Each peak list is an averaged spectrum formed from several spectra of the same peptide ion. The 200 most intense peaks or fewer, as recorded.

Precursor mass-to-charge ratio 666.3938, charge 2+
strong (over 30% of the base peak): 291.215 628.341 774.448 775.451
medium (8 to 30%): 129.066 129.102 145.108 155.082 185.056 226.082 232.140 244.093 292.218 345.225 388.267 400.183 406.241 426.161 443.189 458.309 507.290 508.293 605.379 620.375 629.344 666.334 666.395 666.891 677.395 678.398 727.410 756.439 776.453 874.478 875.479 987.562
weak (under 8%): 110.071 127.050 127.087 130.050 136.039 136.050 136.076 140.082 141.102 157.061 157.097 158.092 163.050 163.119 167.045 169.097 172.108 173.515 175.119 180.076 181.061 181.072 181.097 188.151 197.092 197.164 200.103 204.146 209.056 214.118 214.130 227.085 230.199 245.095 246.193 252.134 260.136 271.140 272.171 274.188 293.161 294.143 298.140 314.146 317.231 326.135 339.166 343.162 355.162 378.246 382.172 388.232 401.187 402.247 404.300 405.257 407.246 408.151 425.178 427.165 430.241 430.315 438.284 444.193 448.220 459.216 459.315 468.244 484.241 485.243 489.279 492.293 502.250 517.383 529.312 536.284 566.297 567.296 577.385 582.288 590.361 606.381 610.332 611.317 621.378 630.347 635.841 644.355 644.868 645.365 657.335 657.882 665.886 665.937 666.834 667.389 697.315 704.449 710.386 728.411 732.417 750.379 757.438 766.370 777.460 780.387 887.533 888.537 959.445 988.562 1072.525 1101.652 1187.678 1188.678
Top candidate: [+144.1021]-SILFVPTSAPR [firm]
Elemental formula: C59[13C]3H102N15[15N]O16
Calculated mass: 1330.7731 Da
Residues the ladder does not order: P6-T7, S8-A9
Peak assignments: 145.11 cleaved tag, 158.09 y1-NH3, 175.12 y1, 204.15 a1, 232.14 b1, 272.17 y2, 317.23 a2, 345.23 b2, 430.24 y4, 430.32 a3, 458.31 b3, 459.32 b3 13C, 577.39 a4, 605.38 b4, 606.38 b4 13C, 610.33 y6-H2O, 611.32 y6-NH3, 628.34 y6, 629.34 y6 13C, 630.35 y6 13C2, 657.88 parent-NH3 2+, 666.40 parent 2+, 666.89 parent 2+ 13C, 667.39 parent 2+ 13C2, 704.45 b5, 710.39 y7-NH3, 727.41 y7, 728.41 y7 13C, 874.48 y8, 875.48 y8 13C, 987.56 y9, 988.56 y9 13C

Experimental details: The biological material was derived from Plasmodium falciparum. Fragmentation was done with HCD.